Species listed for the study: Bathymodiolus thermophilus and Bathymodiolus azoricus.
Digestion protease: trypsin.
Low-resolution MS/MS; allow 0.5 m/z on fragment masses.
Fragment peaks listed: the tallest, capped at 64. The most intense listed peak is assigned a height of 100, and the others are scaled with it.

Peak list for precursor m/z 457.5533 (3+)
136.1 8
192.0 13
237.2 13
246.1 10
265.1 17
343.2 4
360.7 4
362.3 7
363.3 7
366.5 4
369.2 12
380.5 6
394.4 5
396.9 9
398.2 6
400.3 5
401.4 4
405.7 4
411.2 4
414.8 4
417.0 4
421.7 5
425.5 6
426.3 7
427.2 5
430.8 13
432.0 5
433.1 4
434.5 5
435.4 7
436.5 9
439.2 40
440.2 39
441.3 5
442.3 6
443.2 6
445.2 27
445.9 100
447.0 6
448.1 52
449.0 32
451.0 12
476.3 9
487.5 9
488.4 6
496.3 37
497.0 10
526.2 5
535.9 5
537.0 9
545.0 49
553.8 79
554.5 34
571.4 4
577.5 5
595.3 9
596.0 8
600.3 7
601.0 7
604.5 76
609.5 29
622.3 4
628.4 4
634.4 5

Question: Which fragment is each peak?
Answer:
mz,ion
363.3,y3
476.3,y4
634.4,y6
439.2,y8++
496.3,y9++
553.8,y10++
604.5,y11++
265.1,b2
622.3,b5
369.2,b6++
448.1,b8++
487.5,y9-H2O++
595.3,y11-H2O++
237.2,a2

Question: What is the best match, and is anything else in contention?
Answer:
  YTDNKDGTITDK: very high

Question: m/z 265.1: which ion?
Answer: Identity of m/z 265.1: b2 - the first 2 residues (YT), charge 1+.

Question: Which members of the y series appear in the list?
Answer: y3, y4, y6, y8, y9, y10 and y11.

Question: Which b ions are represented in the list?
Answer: b2, b5, b6 and b8.